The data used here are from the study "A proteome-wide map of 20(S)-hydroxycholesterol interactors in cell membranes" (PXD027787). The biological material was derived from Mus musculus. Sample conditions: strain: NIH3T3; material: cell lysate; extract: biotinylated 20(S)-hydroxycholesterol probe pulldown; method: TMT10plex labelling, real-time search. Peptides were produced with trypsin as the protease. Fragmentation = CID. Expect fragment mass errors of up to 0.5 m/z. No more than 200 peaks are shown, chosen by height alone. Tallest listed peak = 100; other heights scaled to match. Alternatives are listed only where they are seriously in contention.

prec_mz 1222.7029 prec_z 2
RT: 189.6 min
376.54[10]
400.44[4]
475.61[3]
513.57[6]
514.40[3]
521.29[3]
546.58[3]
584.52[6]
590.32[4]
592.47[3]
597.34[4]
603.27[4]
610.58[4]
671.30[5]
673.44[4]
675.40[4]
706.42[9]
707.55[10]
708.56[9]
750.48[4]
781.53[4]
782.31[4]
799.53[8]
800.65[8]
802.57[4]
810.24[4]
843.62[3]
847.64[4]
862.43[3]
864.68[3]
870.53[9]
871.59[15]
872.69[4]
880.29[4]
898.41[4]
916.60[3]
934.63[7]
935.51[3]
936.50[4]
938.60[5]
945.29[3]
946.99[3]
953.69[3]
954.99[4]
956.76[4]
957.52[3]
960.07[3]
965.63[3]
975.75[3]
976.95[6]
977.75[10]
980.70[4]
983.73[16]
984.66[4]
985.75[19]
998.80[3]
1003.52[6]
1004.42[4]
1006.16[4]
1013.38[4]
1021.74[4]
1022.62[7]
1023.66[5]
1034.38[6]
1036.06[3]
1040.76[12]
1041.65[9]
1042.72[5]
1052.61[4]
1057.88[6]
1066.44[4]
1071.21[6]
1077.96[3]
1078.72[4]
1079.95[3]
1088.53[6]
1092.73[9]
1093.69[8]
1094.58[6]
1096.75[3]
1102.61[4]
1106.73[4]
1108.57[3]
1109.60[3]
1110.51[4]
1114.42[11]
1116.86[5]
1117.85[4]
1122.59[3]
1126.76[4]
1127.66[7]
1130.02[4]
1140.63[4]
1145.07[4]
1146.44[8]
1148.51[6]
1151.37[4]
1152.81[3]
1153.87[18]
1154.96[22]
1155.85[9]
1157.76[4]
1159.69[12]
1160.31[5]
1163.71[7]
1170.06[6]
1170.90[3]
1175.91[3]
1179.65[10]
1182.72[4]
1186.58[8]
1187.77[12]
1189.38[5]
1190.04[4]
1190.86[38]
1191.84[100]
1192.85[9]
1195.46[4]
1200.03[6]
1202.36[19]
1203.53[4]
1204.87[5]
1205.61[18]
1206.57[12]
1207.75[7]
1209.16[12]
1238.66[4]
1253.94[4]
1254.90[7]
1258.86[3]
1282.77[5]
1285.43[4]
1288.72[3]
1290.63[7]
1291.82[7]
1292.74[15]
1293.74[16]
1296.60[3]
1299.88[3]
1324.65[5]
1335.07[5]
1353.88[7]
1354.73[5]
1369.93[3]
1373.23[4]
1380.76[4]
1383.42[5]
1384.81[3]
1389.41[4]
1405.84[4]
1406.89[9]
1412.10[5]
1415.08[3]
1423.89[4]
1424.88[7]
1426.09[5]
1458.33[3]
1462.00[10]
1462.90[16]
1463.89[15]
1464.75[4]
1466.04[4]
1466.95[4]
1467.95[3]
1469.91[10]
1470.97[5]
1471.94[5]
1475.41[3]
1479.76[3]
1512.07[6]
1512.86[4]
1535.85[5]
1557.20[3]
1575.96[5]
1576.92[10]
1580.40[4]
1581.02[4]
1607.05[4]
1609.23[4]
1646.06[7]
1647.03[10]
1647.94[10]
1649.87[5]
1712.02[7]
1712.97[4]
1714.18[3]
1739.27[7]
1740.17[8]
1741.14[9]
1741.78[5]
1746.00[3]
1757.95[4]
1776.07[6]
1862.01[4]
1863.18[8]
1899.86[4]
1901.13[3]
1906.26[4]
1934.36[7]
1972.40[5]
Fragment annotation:
ion	m/z
y1 +K[TMT6plex]	376.54
y3 +AV	546.58
y4 +C[Carbamidomethyl]	706.42
y6 +LD	934.63
y7 +S	1021.74
y8 +A	1092.73
y12	1462.00
y14 +AL	1646.06
b2 +[TMT6plex]-IG	400.44
b3 +I	513.57
b4 +A	584.52
b6 +SQ	799.53
b7 +A	870.53
b8 +L	983.73
b9 +G	1040.76
b10 +I	1153.87
b13 +AQA	1423.89
b6-H2O	781.53
b8-H2O	965.63
b13-NH3	1406.89
b15-NH3	1607.05
y6 iso1	935.51
b8 iso1	984.66
b9 iso1	1041.65
Leading candidate: [TMT6plex]-IGIASQALGIAQASLDC[Carbamidomethyl]AVK[TMT6plex]
Assignment confidence: very high
Mods: a TMT 6/10/11-plex tag on the N-terminus, carbamidomethylation on C17 and a TMT 6/10/11-plex tag on K20 | Elemental formula: C101[13C]8H188N26[15N]2O32S | Monoisotopic mass: 2443.3874 Da | Cleavages seen: 14 of 19 | Protein match: Short-chain specific acyl-CoA dehydrogenase, mitochondrial (Acads, Q07417) | Residues: 273-292 | Residues whose order the peaks leave open: I1-G2, S5-Q6, A11-Q12, L15-D16, A18-V19